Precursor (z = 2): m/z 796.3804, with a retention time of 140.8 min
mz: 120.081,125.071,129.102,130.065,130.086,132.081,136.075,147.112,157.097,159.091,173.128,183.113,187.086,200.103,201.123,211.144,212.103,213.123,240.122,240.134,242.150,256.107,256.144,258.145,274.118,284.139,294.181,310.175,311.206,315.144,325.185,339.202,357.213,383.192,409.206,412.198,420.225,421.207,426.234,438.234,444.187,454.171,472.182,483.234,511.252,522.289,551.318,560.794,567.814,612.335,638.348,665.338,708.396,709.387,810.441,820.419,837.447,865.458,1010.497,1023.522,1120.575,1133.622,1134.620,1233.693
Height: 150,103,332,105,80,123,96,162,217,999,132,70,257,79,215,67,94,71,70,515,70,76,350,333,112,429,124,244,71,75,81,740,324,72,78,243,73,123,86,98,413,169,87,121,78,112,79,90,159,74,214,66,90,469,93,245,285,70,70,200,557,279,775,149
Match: [Gln->pyro-Glu]-QSSWPWQASLQYK (near certain, 99%)
Modifications: cyclisation to pyroglutamate on the N-terminus
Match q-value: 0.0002
Measured neutral mass: 1590.746 Da
Order not shown by the fragments: Q1-W4
Fragment matches: 129.102 y1-H2O | 130.086 y1-NH3 | 136.075 immonium Y | 147.112 y1 | 159.091 immonium W | 310.175 y2 | 412.198 internal PWQ | 420.225 y3-H2O | 421.207 y3-NH3 | 438.234 y3 | 444.187 a4 | 454.171 b4-H2O | 472.182 b4 | 483.234 internal PWQA | 551.318 y4 | 560.794 y9++ | 638.348 y5 | 709.387 y6 | 820.419 y7-NH3 | 837.447 y7 | 1023.522 y8 | 1120.575 y9

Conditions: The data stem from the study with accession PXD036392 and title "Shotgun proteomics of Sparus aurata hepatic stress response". Origin (species): Sparus aurata. The peptides result from digestion with trypsin. Instrument for these spectra: Q Exactive.